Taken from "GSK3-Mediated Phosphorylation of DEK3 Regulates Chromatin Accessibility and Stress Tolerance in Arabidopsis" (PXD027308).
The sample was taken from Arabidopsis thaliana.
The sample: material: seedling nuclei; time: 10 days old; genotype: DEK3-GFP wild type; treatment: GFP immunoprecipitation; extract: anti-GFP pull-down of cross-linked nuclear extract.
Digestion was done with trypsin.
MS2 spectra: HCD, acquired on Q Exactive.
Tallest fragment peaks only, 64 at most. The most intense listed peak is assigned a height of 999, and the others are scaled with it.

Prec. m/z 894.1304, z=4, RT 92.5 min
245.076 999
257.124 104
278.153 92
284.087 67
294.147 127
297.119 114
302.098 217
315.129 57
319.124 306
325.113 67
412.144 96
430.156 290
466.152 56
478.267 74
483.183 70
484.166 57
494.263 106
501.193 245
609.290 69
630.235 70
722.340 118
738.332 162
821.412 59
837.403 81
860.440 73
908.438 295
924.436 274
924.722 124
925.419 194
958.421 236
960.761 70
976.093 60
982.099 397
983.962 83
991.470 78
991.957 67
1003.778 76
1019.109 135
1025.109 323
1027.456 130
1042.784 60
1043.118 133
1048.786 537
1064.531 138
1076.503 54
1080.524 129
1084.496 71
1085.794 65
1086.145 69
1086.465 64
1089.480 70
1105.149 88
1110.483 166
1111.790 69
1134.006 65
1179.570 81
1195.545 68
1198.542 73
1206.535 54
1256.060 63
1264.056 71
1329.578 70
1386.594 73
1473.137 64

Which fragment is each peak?
b2 (245.076) | int. GQA (257.124) | b3-H2O (284.087) | y2 (294.147) | int. EGQ-H2O (297.119) | b3 (302.098) | int. EGQ (315.129) | b4-H2O (412.144) | b4 (430.156) | b5-H2O (483.183) | b5-NH3 (484.166) | y4 (494.263) | b5 (501.193) | y5 (609.290) | b6 (630.235) | y6 (738.332) | y7 (837.403) | y8-CH4SO (860.440) | y8 (924.436) | y25 3+ (924.722) | y26 3+ (958.421) | y27 3+ (982.099) | y18 2+ (991.470) | y28 3+ (1025.109) | y29 3+ (1048.786) | y10 (1080.524) | y20 2+ (1084.496) | y31 3+ (1110.483) | y11 (1195.545) | y22 2+ (1206.535) | y23 2+ (1264.056) | y24 2+ (1329.578) | y25 2+ (1386.594)

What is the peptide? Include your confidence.
- DEGQAEATNMDEDADGKKEQTDDGVSVEDTVM[Oxidation]K	high, 99%

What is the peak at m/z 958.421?
What appears at m/z 958.421 is y26 3+, namely the last 26 residues (TNMDEDADGKKEQTDDGVSVEDTVMK), charge 3+.